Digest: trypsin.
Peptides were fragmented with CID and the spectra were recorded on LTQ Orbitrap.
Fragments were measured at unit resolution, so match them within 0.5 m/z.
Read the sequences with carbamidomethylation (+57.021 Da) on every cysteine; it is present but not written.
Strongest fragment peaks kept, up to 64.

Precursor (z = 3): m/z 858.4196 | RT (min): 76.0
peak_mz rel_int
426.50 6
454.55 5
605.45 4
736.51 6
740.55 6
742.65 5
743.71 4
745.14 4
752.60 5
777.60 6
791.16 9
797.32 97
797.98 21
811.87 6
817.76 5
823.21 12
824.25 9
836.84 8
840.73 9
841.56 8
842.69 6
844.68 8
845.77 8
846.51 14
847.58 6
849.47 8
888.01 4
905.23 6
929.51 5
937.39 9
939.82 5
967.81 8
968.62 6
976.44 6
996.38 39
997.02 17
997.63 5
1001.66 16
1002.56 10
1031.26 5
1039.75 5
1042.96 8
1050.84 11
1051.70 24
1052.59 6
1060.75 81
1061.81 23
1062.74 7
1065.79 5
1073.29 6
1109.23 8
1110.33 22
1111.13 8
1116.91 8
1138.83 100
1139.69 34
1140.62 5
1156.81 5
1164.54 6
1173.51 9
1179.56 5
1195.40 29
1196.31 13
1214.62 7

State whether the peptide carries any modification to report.
Modifications to report: none.

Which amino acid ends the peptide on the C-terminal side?
Lysine (K).

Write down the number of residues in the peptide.
23 amino acid residues.

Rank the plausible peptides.
LAIGVEGGFDLTEDKFEFDEDVK
How sure: 0.90

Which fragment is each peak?
605.45 (y(5)), 996.38 (y(17)²⁺), 1060.75 (y(18)²⁺), 1110.33 (y(19)²⁺), 1138.83 (y(20)²⁺), 1195.40 (y(21)²⁺), 797.32 (y(21)³⁺), 844.68 (b(9)), 1173.51 (b(12)), 1164.54 (b(21)²⁺), 1051.70 (y(18)-H2O²⁺)

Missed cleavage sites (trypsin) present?
Uncut after K15; total 1.

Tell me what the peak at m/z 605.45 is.
The peak at m/z 605.45 is assigned to y(5), which represents the last 5 residues (DEDVK), charge 1+.